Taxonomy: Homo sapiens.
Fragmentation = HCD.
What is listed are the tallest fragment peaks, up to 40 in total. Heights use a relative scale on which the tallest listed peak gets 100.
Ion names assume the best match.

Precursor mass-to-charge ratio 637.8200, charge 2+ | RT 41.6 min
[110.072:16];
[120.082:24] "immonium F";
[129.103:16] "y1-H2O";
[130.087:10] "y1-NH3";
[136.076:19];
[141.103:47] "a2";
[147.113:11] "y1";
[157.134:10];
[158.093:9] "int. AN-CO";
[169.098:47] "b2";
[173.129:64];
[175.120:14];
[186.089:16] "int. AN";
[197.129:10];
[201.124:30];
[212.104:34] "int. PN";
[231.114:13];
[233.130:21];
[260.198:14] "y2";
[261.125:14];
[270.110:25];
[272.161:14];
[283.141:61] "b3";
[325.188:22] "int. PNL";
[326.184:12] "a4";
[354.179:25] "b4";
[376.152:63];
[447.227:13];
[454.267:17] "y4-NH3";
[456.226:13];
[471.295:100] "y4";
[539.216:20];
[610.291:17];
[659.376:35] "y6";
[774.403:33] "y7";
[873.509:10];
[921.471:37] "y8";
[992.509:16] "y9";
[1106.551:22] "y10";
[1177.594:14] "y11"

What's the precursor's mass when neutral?
The calculation (m/z − 1.00728) × 2 returns 1273.625 Da.

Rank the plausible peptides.
PANAFDSTPNLK - probable

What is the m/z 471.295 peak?
m/z 471.295 is assigned as y4, that is, the last 4 residues (PNLK), charge 1+.